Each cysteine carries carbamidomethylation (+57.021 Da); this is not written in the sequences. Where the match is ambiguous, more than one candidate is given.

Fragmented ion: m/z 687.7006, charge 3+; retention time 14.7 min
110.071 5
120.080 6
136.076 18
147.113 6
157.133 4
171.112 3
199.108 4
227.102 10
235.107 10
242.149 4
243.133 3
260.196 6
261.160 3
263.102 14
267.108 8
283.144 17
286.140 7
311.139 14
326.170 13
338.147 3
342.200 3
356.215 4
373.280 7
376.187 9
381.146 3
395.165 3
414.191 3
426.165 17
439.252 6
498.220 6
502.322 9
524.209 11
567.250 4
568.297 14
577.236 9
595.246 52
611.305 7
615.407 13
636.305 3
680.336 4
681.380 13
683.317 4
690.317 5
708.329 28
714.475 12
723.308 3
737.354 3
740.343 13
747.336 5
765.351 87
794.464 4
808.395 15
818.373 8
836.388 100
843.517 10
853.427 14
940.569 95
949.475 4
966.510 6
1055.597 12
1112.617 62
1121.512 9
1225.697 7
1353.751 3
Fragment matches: 147.11 = y1, 260.20 = y2, 373.28 = y3, 502.32 = y4, 615.41 = y5, 714.48 = y6, 843.52 = y7, 940.57 = y8, 1055.60 = y9, 1112.62 = y10, 1225.70 = y11, 1353.75 = y13, 267.11 = b2, 338.15 = b3, 395.17 = b4, 524.21 = b5, 595.25 = b6, 708.33 = b7, 765.35 = b8, 836.39 = b9, 949.48 = b10, 1121.51 = b12, 577.24 = b6-H2O, 690.32 = b7-H2O, 747.34 = b8-H2O, 818.37 = b9-H2O, 567.25 = a6, 680.34 = a7, 737.35 = a8, 808.40 = a9, 171.11 = int LG, 199.11 = int PE-CO, 227.10 = int PE, 242.15 = int ALG, 243.13 = int LE, 286.14 = int IGD, 326.17 = int PEV, 342.20 = int EVL, 356.22 = int LEI, 439.25 = int PEVL, 568.30 = int PEVLE, 681.38 = int PEVLEI, 110.07 = imm. H
Putative peptide: HEAGEALGAIGDPEVLEILK 0.99
Modified residues: none | Elemental formula: C91H149N23O31 | Error: +0.5 ppm | Cleavages seen: 18 of 19 | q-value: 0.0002 | Precursor neutral mass: 2060.080 Da | Residues the ladder does not order: H1-E2

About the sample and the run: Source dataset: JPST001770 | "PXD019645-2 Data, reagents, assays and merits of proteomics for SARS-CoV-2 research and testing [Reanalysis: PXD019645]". enzyme=trypsin. The spectra were recorded on Orbitrap Fusion Lumos.